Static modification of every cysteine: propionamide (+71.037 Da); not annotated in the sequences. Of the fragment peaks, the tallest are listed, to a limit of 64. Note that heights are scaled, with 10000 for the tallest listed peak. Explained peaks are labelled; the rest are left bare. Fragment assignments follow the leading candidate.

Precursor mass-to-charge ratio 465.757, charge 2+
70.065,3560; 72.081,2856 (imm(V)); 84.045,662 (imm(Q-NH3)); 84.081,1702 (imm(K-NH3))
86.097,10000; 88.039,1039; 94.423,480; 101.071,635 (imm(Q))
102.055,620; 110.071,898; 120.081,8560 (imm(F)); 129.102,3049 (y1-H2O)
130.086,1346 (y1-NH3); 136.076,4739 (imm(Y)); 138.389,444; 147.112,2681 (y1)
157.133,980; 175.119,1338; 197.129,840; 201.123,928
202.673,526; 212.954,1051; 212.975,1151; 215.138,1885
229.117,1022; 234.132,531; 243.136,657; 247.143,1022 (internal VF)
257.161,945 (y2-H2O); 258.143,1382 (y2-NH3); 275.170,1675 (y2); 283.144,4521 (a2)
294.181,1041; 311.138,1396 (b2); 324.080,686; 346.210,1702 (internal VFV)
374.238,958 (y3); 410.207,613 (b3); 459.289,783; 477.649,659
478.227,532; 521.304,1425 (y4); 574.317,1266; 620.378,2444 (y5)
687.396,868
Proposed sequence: FYVFVQK [firm]
PTMs: none
Chemical formula: C48H67N9O10
Monoisotopic mass: 929.5011 Da
Share of listed intensity explained: 57%
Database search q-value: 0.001
Measured neutral mass: 929.499 Da

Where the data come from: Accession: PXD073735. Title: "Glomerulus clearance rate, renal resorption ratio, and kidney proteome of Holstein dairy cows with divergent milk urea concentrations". Derived from Bos taurus. Recorded for this sample: strain: German Holstein; material: kidney cortex and medulla; medium: total mixed ration, 15% crude protein. Digestion enzyme: trypsin. Acquisition instrument: Q Exactive HF.